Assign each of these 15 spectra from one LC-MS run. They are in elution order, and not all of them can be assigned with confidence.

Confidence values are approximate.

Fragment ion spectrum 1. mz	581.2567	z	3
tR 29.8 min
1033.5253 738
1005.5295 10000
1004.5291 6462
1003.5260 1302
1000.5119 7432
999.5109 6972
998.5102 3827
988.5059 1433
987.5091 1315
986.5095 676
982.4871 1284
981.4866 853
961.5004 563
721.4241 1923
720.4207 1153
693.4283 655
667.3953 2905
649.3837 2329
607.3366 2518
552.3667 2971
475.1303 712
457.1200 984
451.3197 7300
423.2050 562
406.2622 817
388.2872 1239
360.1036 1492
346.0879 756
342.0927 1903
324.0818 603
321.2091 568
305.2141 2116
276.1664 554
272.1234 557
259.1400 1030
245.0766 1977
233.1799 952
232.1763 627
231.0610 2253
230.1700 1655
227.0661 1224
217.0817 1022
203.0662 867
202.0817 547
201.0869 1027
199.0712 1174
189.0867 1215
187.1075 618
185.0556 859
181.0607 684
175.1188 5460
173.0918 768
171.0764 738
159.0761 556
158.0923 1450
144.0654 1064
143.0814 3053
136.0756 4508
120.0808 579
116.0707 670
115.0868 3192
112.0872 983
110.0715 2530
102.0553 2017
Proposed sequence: AAEDDEDDDVDTK[TMTpro] 0.80
What each peak is: 451.3197 y1, 552.3667 y2, 667.3953 y3, 143.0814 b2, 272.1234 b3, 649.3837 y3-H2O, 115.0868 a2, 102.0553 immonium E, 305.2141 tag ion

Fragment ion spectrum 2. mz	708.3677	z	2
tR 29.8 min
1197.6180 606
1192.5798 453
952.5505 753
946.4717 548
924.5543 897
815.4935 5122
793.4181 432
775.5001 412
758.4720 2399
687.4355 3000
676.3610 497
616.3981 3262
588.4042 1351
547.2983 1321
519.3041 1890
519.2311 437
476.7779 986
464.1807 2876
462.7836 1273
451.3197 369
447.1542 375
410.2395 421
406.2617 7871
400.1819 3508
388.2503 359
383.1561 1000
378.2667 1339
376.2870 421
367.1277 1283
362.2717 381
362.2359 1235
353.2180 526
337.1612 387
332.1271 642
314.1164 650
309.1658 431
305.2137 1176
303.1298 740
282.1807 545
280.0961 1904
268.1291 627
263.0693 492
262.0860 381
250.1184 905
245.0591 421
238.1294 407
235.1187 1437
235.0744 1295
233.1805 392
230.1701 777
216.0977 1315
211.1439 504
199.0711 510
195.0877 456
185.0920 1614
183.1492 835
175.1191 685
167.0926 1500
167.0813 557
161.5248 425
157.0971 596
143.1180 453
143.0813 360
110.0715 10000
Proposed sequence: [TMTpro]-TPIAAGHPSM[Oxidation]N 0.99
Elemental formula: C54[13C]7H99N15[15N]2O19S | Order taken from the database: P2-I3, M10-N11
What each peak is: 280.0961 y2, 367.1277 y3, 464.1807 y4, 406.2617 b1, 616.3981 b3, 687.4355 b4, 758.4720 b5, 815.4935 b6, 952.5505 b7, 476.7779 b7++, 216.0977 y2-CH4SO, 262.0860 y2-H2O, 263.0693 y2-NH3, 303.1298 y3-CH4SO, 400.1819 y4-CH4SO, 447.1542 y4-NH3, 946.4717 y10-CH4SO, 378.2667 a1, 588.4042 a3, 924.5543 a7, 143.0813 internal AA, 157.0971 internal PS-CO, 167.0813 internal PS-H2O, 167.0926 internal GH-CO, 183.1492 internal PI-CO, 185.0920 internal PS, 195.0877 internal GH, 211.1439 internal PI, 235.0744 internal SM[Oxidation], 235.1187 internal HP, 282.1807 internal PIA, 314.1164 internal PSM[Oxidation]-H2O, 332.1271 internal PSM[Oxidation], 337.1612 internal AAGH, 353.2180 internal PIAA, 410.2395 internal PIAAG, 547.2983 internal PIAAGH, 110.0715 immonium H, 305.2137 tag ion

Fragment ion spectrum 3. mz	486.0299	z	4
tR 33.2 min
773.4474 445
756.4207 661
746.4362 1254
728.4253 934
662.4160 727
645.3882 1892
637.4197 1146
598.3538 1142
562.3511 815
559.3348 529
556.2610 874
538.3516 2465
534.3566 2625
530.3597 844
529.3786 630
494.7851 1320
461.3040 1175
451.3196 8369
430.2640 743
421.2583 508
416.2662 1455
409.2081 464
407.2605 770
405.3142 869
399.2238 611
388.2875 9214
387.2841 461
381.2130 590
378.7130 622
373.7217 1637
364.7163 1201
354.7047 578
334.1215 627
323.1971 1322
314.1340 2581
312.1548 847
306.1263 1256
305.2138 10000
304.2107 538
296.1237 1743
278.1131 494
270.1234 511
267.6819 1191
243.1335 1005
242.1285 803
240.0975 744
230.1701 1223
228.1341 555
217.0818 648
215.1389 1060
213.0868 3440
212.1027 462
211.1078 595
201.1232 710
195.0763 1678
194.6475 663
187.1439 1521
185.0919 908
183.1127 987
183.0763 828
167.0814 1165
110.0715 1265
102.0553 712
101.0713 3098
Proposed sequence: K[TMTpro]PDTIEVQQM[Oxidation]K[TMTpro] 0.80; [TMTpro]-KPDTIEVQQM[Oxidation]K[TMTpro] 0.05
What each peak is, assuming the first: 451.3196 y1, 598.3538 y2, 530.3597 b2, 645.3882 b3, 323.1971 b3++, 746.4362 b4, 373.7217 b4++, 430.2640 b5++, 494.7851 b6++, 534.3566 y2-CH4SO, 662.4160 y3-CH4SO, 728.4253 b4-H2O, 364.7163 b4-H2O++, 421.2583 b5-H2O++, 405.3142 a1, 296.1237 internal PDT-H2O, 314.1340 internal PDT, 556.2610 internal PDTIE, 101.0713 immonium Q, 102.0553 immonium E, 305.2138 tag ion

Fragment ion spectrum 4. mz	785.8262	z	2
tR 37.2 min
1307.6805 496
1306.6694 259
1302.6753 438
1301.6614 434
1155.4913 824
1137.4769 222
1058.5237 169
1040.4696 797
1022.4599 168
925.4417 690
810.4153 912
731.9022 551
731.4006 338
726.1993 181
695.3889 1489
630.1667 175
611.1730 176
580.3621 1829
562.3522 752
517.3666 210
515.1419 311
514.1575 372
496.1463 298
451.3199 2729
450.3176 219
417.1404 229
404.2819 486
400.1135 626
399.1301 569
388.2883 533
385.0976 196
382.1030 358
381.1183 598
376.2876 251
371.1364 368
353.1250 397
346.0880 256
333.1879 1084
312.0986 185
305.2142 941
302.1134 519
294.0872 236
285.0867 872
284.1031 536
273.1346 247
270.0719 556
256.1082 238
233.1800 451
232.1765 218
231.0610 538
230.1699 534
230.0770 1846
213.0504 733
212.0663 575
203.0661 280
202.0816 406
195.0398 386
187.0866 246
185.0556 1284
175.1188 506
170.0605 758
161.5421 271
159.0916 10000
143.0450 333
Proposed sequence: DNWDDDDDEK[TMTpro] 0.99
Elemental formula: C58[13C]7H92N14[15N]2O29 | Order taken from the database: D1-N2
What each peak is: 451.3199 y1, 580.3621 y2, 695.3889 y3, 810.4153 y4, 925.4417 y5, 1040.4696 y6, 1155.4913 y7, 230.0770 b2, 562.3522 y2-H2O, 1022.4599 y6-H2O, 1137.4769 y7-H2O, 212.0663 b2-H2O, 213.0504 b2-NH3, 399.1301 b3-NH3, 514.1575 b4-NH3, 202.0816 a2, 203.0661 internal DD-CO, 231.0610 internal DD, 302.1134 internal WD, 346.0880 internal DDD, 417.1404 internal WDD, 159.0916 immonium W, 305.2142 tag ion

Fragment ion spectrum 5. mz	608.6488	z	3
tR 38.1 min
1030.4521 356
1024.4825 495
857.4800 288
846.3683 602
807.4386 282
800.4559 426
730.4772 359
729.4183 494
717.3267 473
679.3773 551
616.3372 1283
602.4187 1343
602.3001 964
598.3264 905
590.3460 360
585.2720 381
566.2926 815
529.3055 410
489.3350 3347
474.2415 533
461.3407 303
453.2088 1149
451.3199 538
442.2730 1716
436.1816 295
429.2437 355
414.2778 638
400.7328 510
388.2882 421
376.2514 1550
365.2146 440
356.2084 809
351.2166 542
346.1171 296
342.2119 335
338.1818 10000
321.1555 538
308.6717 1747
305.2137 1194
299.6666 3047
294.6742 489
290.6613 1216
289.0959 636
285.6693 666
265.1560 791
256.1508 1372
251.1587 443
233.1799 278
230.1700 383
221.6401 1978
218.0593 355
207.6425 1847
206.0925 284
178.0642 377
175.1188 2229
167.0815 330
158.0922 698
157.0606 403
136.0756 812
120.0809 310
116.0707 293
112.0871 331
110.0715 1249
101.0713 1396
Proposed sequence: [TMTpro]-HSSLAGC[Carbamidomethyl]QIIN[Deamidated]YR 0.99
Elemental formula: C72[13C]7H127N21[15N]2O24S | Order taken from the database: none
What each peak is: 175.1188 y1, 338.1818 y2, 453.2088 y3, 566.2926 y4, 679.3773 y5, 807.4386 y6, 1024.4825 y8, 442.2730 b1, 221.6401 b1++, 529.3055 b2, 265.1560 b2++, 616.3372 b3, 308.6717 b3++, 729.4183 b4, 365.2146 b4++, 800.4559 b5, 400.7328 b5++, 857.4800 b6, 429.2437 b6++, 158.0922 y1-NH3, 321.1555 y2-NH3, 436.1816 y3-NH3, 256.1508 b2-H2O++, 598.3264 b3-H2O, 299.6666 b3-H2O++, 356.2084 b4-H2O++, 414.2778 a1, 218.0593 internal GC[Carbamidomethyl], 289.0959 internal C[Carbamidomethyl]Q, 346.1171 internal GC[Carbamidomethyl]Q, 101.0713 immonium Q, 110.0715 immonium H, 112.0871 immonium R-NH3, 136.0756 immonium Y, 305.2137 tag ion

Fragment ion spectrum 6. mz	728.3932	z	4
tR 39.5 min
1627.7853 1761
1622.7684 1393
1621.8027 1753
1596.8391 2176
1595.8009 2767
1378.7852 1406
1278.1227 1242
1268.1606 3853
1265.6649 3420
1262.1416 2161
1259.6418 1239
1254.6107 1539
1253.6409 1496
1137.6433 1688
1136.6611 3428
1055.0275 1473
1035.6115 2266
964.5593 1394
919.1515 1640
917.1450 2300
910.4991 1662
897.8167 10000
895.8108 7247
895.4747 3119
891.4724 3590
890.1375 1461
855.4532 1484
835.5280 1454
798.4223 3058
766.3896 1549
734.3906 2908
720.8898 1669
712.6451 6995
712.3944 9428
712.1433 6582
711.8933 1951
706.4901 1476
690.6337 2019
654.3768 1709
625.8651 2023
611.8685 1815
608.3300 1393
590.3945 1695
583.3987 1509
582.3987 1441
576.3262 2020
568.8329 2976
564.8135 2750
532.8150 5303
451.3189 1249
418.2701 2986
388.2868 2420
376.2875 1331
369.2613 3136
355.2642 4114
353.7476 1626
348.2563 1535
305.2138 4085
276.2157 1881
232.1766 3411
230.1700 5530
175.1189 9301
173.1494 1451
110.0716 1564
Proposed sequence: [TMTpro]-K[TMTpro]M[Oxidation]EDSVGC[Carbamidomethyl]LETAEEVK[TMTpro]R at M+1 0.99
Elemental formula: C104[13C]21H212N26[15N]6O41S2 | Order taken from the database: M2-D4, G7-C8, L9-E10, A12-E13, V15-K16
What each peak is: 175.1189 y1, 706.4901 y3, 353.7476 y3++, 835.5280 y4, 418.2701 y4++, 1035.6115 y6, 1136.6611 y7, 568.8329 y7++, 1378.7852 y9, 798.4223 y11++, 891.4724 y13++, 369.2613 b1++, 564.8135 b4++, 608.3300 b5++, 766.3896 b8++, 590.3945 y2-NH3, 712.1433 prec-CH4SO++++, 305.2138 tag ion, 712.3944 prec-CH4SO++++ isotope, 712.6451 prec-CH4SO++++ 2nd isotope

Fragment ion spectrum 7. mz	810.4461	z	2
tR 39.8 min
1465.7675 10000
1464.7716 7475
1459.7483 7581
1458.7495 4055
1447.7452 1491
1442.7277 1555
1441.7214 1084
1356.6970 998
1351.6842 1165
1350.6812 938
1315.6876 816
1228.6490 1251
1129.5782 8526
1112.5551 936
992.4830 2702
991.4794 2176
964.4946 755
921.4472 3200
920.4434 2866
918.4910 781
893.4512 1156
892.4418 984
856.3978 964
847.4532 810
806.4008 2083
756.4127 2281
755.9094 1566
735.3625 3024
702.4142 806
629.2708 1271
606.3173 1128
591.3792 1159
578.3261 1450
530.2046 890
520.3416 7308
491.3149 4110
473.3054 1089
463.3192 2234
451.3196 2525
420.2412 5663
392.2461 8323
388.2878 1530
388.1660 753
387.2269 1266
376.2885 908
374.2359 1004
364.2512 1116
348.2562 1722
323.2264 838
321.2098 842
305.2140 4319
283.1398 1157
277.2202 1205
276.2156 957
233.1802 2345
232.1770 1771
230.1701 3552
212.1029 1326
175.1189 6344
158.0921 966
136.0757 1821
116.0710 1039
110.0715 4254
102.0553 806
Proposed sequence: [TMTpro]-SVPNASC[Carbamidomethyl]VQVVR 0.80
What each peak is: 175.1189 y1, 847.4532 y7, 918.4910 y8, 1129.5782 y10, 1228.6490 y11, 392.2461 b1, 491.3149 b2, 702.4142 b4, 158.0921 y1-NH3, 1112.5551 y10-NH3, 606.3173 y11-NH3++, 473.3054 b2-H2O, 364.2512 a1, 463.3192 a2, 283.1398 internal PNA, 388.1660 internal C[Carbamidomethyl]VQ, 530.2046 internal PNASC[Carbamidomethyl], 629.2708 internal PNASC[Carbamidomethyl]V, 305.2140 tag ion

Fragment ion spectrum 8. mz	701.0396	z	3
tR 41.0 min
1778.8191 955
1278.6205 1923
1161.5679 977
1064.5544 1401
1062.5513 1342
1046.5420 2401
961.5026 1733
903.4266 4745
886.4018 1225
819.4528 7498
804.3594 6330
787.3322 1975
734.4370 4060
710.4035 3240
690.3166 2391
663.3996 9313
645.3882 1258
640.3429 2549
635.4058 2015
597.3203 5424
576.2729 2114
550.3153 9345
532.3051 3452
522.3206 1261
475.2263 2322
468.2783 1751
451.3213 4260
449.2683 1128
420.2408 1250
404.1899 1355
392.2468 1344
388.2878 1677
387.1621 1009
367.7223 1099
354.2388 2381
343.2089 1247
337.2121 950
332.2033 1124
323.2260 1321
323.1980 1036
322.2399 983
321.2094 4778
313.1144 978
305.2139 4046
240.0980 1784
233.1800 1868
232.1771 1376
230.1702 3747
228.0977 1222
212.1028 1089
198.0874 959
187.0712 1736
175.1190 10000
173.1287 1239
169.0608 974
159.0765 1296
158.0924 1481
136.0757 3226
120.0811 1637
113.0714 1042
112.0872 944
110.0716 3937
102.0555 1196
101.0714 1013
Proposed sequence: [TMTpro]-YELISETGGSH[Carbamidomethyl]DK[TMTpro] 0.70
What each peak is: 451.3213 y1, 961.5026 y6, 1062.5513 y7, 1278.6205 y9, 468.2783 b1, 597.3203 b2, 710.4035 b3, 102.0555 immonium E, 110.0716 immonium H, 136.0757 immonium Y, 305.2139 tag ion

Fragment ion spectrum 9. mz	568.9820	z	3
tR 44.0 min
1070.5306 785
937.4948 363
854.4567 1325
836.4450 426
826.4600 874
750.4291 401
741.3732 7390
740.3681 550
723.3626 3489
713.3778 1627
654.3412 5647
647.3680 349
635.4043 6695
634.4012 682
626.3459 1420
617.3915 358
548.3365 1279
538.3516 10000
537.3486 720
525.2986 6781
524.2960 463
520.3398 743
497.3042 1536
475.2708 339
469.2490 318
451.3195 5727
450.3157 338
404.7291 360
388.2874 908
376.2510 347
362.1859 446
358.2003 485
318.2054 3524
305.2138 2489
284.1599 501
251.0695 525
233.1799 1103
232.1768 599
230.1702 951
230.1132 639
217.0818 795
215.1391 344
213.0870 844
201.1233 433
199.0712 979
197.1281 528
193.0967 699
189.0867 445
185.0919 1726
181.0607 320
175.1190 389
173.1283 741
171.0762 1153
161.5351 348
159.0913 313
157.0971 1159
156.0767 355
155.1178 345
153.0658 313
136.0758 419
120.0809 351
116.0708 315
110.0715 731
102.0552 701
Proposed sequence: no confident match

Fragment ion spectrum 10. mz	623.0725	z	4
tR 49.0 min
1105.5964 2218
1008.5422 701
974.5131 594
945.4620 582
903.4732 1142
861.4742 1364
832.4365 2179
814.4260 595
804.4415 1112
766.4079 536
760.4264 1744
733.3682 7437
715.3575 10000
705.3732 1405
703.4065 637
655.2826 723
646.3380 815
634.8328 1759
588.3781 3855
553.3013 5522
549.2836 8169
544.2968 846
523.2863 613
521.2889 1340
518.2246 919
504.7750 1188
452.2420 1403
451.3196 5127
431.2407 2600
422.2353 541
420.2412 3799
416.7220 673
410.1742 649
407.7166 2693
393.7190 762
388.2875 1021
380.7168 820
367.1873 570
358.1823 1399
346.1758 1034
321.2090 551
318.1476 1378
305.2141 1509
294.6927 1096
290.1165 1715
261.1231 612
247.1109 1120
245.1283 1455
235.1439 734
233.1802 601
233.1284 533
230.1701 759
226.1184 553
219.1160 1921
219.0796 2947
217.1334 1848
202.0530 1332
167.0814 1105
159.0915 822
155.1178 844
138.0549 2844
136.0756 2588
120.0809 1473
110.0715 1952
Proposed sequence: [TMTpro]-DEPSVAAM[Oxidation]VYPFTGDHK[TMTpro] at M+1 0.99
Elemental formula: C99[13C]14H172N22[15N]4O34S | Order taken from the database: M8-V9
What each peak is: 451.3196 y1, 588.3781 y2, 294.6927 y2++, 703.4065 y3, 760.4264 y4, 380.7168 y4++, 861.4742 y5, 431.2407 y5++, 1008.5422 y6, 504.7750 y6++, 1105.5964 y7, 553.3013 y7++, 634.8328 y8++, 420.2412 b1, 549.2836 b2, 646.3380 b3, 733.3682 b4, 832.4365 b5, 903.4732 b6, 974.5131 b7, 422.2353 y5-H2O++, 544.2968 y7-H2O++, 715.3575 b4-H2O, 814.4260 b5-H2O, 521.2889 a2, 705.3732 a4, 804.4415 a5, 217.1334 internal PF-CO, 219.0796 internal AM[Oxidation], 219.1160 internal M[Oxidation]V-CO, 233.1284 internal YP-CO, 245.1283 internal PF, 247.1109 internal M[Oxidation]V, 261.1231 internal YP, 290.1165 internal AAM[Oxidation], 318.1476 internal AM[Oxidation]V, 346.1758 internal PFT, 410.1742 internal M[Oxidation]VY, 518.2246 internal PFTGD, 655.2826 internal PFTGDH, 110.0715 immonium H, 120.0809 immonium F, 136.0756 immonium Y, 305.2141 tag ion

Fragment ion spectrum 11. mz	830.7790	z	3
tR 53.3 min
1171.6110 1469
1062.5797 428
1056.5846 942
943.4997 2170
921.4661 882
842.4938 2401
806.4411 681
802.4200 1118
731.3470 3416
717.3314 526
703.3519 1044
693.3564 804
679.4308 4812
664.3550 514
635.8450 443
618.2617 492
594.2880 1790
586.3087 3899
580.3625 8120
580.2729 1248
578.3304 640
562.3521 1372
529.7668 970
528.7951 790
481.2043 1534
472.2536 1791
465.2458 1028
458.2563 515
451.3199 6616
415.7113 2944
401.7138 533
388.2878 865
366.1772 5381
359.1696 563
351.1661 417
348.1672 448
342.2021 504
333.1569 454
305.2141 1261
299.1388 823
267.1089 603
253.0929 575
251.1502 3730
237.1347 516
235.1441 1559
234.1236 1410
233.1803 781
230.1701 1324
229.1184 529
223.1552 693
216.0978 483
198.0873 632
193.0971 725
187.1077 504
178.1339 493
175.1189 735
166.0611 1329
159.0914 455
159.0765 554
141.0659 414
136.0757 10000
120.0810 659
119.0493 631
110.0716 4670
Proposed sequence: LHDVEHVLIDVGTGYYVEK[TMTpro] 0.99
Elemental formula: C108[13C]7H177N25[15N]2O34 | Order taken from the database: L1-H2, G14-Y15
What each peak is: 451.3199 y1, 580.3625 y2, 679.4308 y3, 842.4938 y4, 1062.5797 y6, 251.1502 b2, 366.1772 b3, 465.2458 b4, 594.2880 b5, 731.3470 b6, 415.7113 b7++, 943.4997 b8, 472.2536 b8++, 1056.5846 b9, 528.7951 b9++, 1171.6110 b10, 586.3087 b10++, 635.8450 b11++, 664.3550 b12++, 562.3521 y2-H2O, 348.1672 b3-H2O, 223.1552 a2, 703.3519 a6, 141.0659 internal GT-H2O, 159.0765 internal GT, 198.0873 internal GTG-H2O, 216.0978 internal GTG, 229.1184 internal VE, 237.1347 internal HV, 253.0929 internal HD, 267.1089 internal EH, 342.2021 internal LID, 481.2043 internal HDVE, 110.0716 immonium H, 136.0757 immonium Y, 305.2141 tag ion

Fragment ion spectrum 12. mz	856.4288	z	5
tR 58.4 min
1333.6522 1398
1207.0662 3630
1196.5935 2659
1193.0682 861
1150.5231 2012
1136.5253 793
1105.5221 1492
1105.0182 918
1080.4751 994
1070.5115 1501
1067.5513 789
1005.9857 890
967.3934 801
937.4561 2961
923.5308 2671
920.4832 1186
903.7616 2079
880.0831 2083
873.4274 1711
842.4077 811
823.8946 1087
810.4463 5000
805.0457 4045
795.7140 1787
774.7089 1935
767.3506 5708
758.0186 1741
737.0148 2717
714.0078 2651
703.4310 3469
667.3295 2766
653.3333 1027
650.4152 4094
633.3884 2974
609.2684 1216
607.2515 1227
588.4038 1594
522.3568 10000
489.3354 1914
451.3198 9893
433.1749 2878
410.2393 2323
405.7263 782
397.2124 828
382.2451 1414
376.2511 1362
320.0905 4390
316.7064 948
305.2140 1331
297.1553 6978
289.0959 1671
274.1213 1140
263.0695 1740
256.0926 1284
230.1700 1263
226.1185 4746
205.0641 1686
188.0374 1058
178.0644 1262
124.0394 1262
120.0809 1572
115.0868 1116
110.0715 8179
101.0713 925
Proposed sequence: [TMTpro]-AIVDC[Carbamidomethyl]GFEHPSEVQHEC[Carbamidomethyl]IPQAILGM[Oxidation]DVLC[Carbamidomethyl]QAK[TMTpro] at M+2 0.98
Elemental formula: C172[13C]14H297N45[15N]4O57S4 | Order taken from the database: C5-G6, P10-E12, P19-Q20, I22-V27
What each peak is: 451.3198 y1, 522.3568 y2, 650.4152 y3, 810.4463 y4, 405.7263 y4++, 923.5308 y5, 376.2511 b1, 489.3354 b2, 588.4038 b3, 703.4310 b4, 920.4832 b6, 1067.5513 b7, 1196.5935 b8, 1333.6522 b9, 667.3295 b9++, 823.8946 b12++, 873.4274 b13++, 937.4561 b14++, 1005.9857 b15++, 1070.5115 b16++, 714.0078 b16+++, 1150.5231 b17++, 767.3506 b17+++, 1207.0662 b18++, 805.0457 b18+++, 880.0831 b20+++, 903.7616 b21+++, 633.3884 y3-NH3, 397.2124 y4-NH3++, 205.0641 internal GM[Oxidation], 226.1185 internal PQ, 263.0695 internal M[Oxidation]D, 274.1213 internal C[Carbamidomethyl]I, 289.0959 internal C[Carbamidomethyl]Q, 297.1553 internal PQA, 320.0905 internal GM[Oxidation]D, 410.2393 internal IPQA, 433.1749 internal LGM[Oxidation]D, 101.0713 immonium Q, 110.0715 immonium H, 120.0809 immonium F, 305.2140 tag ion

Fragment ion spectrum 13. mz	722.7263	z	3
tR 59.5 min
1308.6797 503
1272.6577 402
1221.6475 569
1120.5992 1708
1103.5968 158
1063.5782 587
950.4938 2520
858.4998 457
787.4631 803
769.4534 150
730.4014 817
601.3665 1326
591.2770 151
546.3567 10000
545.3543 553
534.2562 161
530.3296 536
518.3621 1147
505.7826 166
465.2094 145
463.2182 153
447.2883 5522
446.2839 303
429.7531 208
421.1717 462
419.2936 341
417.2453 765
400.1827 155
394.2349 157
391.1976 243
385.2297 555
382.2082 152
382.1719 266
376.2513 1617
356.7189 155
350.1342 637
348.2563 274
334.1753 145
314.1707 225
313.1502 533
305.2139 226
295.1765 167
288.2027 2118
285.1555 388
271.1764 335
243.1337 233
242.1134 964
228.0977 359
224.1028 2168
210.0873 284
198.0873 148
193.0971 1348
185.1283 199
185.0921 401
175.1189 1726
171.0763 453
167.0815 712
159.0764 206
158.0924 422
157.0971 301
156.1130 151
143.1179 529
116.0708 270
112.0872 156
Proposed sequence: [TMTpro]-AAVPSGASTGIYE[Carbamidomethyl]ALELR 0.60
What each peak is: 175.1189 y1, 288.2027 y2, 417.2453 y3, 530.3296 y4, 601.3665 y5, 950.4938 y7, 1063.5782 y8, 1120.5992 y9, 1221.6475 y10, 1308.6797 y11, 376.2513 b1, 447.2883 b2, 546.3567 b3, 787.4631 b6, 858.4998 b7, 1103.5968 b10, 158.0924 y1-NH3, 271.1764 y2-NH3, 769.4534 b6-H2O, 348.2563 a1, 419.2936 a2, 518.3621 a3, 157.0971 internal PS-CO, 159.0764 internal AS, 167.0815 internal PS-H2O, 185.0921 internal PS, 185.1283 internal AL, 224.1028 internal PSG-H2O, 242.1134 internal PSG, 243.1337 internal LE, 313.1502 internal PSGA, 314.1707 internal ALE, 334.1753 internal GIY, 350.1342 internal YE[Carbamidomethyl], 400.1827 internal PSGAS, 421.1717 internal YE[Carbamidomethyl]A, 463.2182 internal IYE[Carbamidomethyl], 534.2562 internal IYE[Carbamidomethyl]A, 112.0872 immonium R-NH3, 305.2139 tag ion

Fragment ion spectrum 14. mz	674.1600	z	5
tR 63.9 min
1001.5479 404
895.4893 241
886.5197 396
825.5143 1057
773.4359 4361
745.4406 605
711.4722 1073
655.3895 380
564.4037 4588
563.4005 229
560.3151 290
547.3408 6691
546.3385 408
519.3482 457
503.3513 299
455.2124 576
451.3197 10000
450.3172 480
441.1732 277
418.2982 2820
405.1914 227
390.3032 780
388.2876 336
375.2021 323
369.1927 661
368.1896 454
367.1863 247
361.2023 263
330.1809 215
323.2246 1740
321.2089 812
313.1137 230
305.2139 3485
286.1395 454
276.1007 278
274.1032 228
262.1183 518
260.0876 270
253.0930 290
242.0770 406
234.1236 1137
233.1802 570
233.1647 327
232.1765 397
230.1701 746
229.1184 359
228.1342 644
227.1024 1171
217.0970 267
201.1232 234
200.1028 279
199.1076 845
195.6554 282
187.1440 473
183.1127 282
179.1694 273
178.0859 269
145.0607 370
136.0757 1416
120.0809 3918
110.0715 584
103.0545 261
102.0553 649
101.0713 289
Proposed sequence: [TMTpro]-IEPELDGSAQVTSHDASTN[Deamidated]GLINFIK[TMTpro] at M+1 0.85
Elemental formula: C135[13C]14H239N33[15N]4O50 | Order taken from the database: P3-E4, G7-I22
What each peak is: 451.3197 y1, 564.4037 y2, 711.4722 y3, 825.5143 y4, 418.2982 b1, 547.3408 b2, 773.4359 b4, 886.5197 b5, 1001.5479 b6, 546.3385 y7-NH3++, 390.3032 a1, 519.3482 a2, 745.4406 a4, 145.0607 internal GS, 183.1127 internal VT-H2O, 199.1076 internal EP-CO, 200.1028 internal AQ, 201.1232 internal VT, 227.1024 internal EP, 228.1342 internal QV, 229.1184 internal LD, 234.1236 internal NF-CO, 242.0770 internal DGS-H2O, 253.0930 internal HD, 260.0876 internal DGS, 262.1183 internal NF, 274.1032 internal DAS, 286.1395 internal LDG, 375.2021 internal INF, 441.1732 internal TSHD, 455.2124 internal PELD, 101.0713 immonium Q, 102.0553 immonium E, 110.0715 immonium H, 120.0809 immonium F, 305.2139 tag ion

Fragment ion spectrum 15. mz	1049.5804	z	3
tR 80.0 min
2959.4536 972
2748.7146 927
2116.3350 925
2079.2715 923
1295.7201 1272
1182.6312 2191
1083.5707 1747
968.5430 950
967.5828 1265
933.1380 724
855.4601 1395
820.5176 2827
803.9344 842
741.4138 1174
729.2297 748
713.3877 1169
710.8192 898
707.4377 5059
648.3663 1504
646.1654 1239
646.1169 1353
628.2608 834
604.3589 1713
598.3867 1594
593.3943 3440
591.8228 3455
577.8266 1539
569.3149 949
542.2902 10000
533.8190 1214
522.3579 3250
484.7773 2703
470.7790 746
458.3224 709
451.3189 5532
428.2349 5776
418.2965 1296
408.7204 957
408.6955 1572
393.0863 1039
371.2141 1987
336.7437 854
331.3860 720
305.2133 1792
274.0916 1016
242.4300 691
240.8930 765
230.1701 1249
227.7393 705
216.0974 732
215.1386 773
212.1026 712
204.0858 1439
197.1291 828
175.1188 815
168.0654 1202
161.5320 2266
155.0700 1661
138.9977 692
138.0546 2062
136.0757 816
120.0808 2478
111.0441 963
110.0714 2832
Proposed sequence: [TMTpro]-LGEHNIDVLEGNEQFINAAK[TMTpro]IIT 0.90
Elemental formula: C128[13C]14H230N32[15N]4O43 | Order taken from the database: G2-E3, E10-T23
What each peak is: 418.2965 b1, 604.3589 b3, 741.4138 b4, 371.2141 b4++, 855.4601 b5, 428.2349 b5++, 968.5430 b6, 484.7773 b6++, 1083.5707 b7, 542.2902 b7++, 1182.6312 b8, 591.8228 b8++, 1295.7201 b9, 648.3663 b9++, 215.1386 y2-H2O, 110.0714 immonium H, 120.0808 immonium F, 305.2133 tag ion

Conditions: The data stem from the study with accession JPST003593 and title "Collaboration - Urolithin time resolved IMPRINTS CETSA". This sample is of Homo sapiens origin. The proteins were cleaved with trypsin. Fragmentation: HCD; instrument: Q Exactive.